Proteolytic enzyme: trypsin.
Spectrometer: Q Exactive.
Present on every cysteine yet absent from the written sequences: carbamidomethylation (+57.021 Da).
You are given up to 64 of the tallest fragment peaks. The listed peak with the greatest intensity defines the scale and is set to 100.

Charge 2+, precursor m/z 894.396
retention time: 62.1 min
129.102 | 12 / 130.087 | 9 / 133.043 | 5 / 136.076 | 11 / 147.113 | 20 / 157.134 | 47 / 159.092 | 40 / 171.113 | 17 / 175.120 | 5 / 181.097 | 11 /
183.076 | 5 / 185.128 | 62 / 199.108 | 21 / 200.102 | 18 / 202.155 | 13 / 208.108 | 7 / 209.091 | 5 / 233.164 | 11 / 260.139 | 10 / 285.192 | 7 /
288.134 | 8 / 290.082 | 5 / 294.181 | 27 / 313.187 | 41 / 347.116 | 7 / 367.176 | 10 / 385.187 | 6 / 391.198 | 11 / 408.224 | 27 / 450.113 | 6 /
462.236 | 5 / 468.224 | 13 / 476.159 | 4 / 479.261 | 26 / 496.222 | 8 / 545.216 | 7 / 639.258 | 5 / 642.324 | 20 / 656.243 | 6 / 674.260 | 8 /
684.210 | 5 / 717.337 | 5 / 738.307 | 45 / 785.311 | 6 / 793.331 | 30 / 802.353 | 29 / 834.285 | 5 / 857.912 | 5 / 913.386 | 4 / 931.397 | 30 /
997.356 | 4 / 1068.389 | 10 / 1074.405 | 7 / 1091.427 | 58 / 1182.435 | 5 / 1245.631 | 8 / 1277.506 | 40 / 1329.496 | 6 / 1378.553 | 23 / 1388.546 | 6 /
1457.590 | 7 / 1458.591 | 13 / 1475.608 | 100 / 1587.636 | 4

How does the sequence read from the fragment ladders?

In neutral form, the 2+ precursor at m/z 894.396 has a mass of 1786.777 Da.

The y series goes from the C-terminus, and its starting value is water plus a proton (19.018):
y1 147.113: +128.095 = K
y2 294.181: +147.068 = F
y3 408.224: +114.043 = N
y4 479.261: +71.037 = A
y5 642.324: +163.063 = Y
y6 802.353: +160.029 = C(+57.02)
y7 931.397: +129.044 = E
y8 1091.427: +160.030 = C(+57.02)
y9 1277.506: +186.079 = W
y10 1378.553: +101.047 = T
y11 1475.608: +97.055 = P
Interval from the last y ion to the full peptide (MH+): 312.18 = a stretch of undetermined residues

b ladder, starting at 1.007 for a proton, read from the N-terminus:
b2 185.128: +184.121 = a gap, perhaps A + L/I
b3 313.187: +128.059 = Q

Result: <gap 184.121>QPTWCECYANFK, incomplete where a mass is shown.

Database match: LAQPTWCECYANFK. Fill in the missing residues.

LA weighs 184.121, for the gap of 184.121.
Peptide mass: 1786.781 Da (calculated).

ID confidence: 0.99
Fragment assignments: 147.113 = y1 +K, 294.181 = y2 +F, 408.224 = y3 +N, 479.261 = y4 +A, 642.324 = y5 +Y, 802.353 = y6 +C, 931.397 = y7 +E, 1091.427 = y8 +C, 1277.506 = y9 +W, 639.258 = y9 2+, 1378.553 = y10 +T, 1475.608 = y11 +P, 738.307 = y11 2+, 185.128 = b2 +LA, 313.187 = b3 +Q, 129.102 = y1-H2O, 130.087 = y1-NH3, 391.198 = y3-NH3, 462.236 = y4-NH3, 913.386 = y7-H2O, 1074.405 = y8-NH3, 1457.590 = y11-H2O, 1458.591 = y11-NH3, 793.331 = y12-H2O 2+, 157.134 = a2, 285.192 = a3, 171.113 = internal-PT-CO, 181.097 = internal-PT-H2O, 199.108 = internal-PT, 200.102 = internal-AQ, 260.139 = internal-TW-CO, 288.134 = internal-TW, 290.082 = internal-CE, 347.116 = internal-WC, 367.176 = internal-PTW-H2O, 385.187 = internal-PTW, 450.113 = internal-CEC, 476.159 = internal-WCE, 496.222 = internal-YANF, 545.216 = internal-PTWC, 674.260 = internal-PTWCE, 834.285 = internal-PTWCEC, 133.043 = immonium C(cam), 136.076 = immonium Y, 159.092 = immonium W